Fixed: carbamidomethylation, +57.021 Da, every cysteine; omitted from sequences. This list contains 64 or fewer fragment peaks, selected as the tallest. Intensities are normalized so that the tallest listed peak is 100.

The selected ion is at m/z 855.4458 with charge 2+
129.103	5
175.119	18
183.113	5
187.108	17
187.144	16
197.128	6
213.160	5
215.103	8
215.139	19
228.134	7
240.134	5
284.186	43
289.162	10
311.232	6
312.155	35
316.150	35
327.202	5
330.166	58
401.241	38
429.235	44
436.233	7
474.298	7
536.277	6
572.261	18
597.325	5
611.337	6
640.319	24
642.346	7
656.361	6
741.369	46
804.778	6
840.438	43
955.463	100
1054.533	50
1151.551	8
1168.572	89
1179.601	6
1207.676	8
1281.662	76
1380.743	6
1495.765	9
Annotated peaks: y8 at 955.46; y10 at 1168.57; y11 at 1281.66; b3 at 330.17; y9 at 1054.53; y6 at 741.37; b4 at 429.24; y7 at 840.44; a4 at 401.24; b3-H2O at 312.16; internal-TDV at 316.15; y5 at 640.32; b2 at 215.14; y1 at 175.12; internal-DV-CO at 187.11; a2 at 187.14; y2 at 289.16; y13 at 1495.77; internal-DV at 215.10; y10-NH3 at 1151.55; internal-LN at 228.13; y3 at 436.23; b2-H2O at 197.13; b6 at 656.36; internal-VLN at 327.20; internal-VL at 213.16
Best hit: ITDVLNVDVTGFFNR
Chance of being right: 0.99
Monoisotopic mass: 1708.8784 Da
Share of listed intensity explained: 85%
Backbone bonds with an ion: 12 of 14
Protein: TonB family protein (MXAN_0821, Q1DE39)
Taxon: Myxococcus xanthus

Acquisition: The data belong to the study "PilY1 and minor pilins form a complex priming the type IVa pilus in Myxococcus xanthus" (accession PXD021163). In terms of species, the sample is from Myxococcus xanthus DK 1622. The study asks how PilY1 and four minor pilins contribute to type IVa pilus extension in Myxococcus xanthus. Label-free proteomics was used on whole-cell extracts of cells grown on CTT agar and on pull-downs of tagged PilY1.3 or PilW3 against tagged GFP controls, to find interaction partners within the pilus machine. Conditions of this sample: strain: DK1622 derivative. Protease used: trypsin. The spectra were recorded on Q Exactive.